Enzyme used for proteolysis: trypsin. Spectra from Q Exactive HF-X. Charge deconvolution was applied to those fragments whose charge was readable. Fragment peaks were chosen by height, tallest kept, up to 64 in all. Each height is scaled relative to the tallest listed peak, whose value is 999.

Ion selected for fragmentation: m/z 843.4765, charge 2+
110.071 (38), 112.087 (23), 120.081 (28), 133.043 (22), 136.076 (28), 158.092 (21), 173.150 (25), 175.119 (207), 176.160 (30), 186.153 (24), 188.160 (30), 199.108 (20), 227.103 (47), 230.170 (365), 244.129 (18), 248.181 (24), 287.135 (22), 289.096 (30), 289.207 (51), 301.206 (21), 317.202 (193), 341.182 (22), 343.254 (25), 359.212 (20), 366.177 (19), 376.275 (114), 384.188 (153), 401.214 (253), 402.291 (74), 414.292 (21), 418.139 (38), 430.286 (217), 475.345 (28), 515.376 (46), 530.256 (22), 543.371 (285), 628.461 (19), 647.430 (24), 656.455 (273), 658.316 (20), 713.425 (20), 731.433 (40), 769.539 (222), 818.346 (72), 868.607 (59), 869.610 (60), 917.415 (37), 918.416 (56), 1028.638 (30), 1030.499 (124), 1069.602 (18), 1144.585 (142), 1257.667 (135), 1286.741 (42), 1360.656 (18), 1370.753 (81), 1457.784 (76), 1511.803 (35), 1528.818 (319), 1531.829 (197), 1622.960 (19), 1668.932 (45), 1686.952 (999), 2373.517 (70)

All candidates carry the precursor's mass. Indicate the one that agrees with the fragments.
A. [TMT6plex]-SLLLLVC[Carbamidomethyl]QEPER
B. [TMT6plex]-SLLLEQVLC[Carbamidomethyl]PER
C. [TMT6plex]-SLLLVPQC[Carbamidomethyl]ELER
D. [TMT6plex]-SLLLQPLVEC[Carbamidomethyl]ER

Answer: A

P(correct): 99%
Peak assignments:
| m/z | ion |
|---|---|
| 175.12 | y1 |
| 401.21 | y3 |
| 530.26 | y4 |
| 658.32 | y5 |
| 818.35 | y6 |
| 917.42 | y7 |
| 1030.50 | y8 |
| 317.20 | b1 |
| 430.29 | b2 |
| 543.37 | b3 |
| 656.46 | b4 |
| 769.54 | b5 |
| 868.61 | b6 |
| 1028.64 | b7 |
| 158.09 | y1-NH3 |
| 287.14 | y2-NH3 |
| 384.19 | y3-NH3 |
| 289.21 | a1 |
| 402.29 | a2 |
| 515.38 | a3 |
| 628.46 | a4 |
| 199.11 | internal-EP-CO |
| 227.10 | internal-EP |
| 289.10 | internal-C[Carbamidomethyl]Q |
| 418.14 | internal-C[Carbamidomethyl]QE |
| 112.09 | immonium R-NH3 |
| 133.04 | immonium C(cam) |
| 230.17 | tag ion |
| 869.61 | b6 isotope |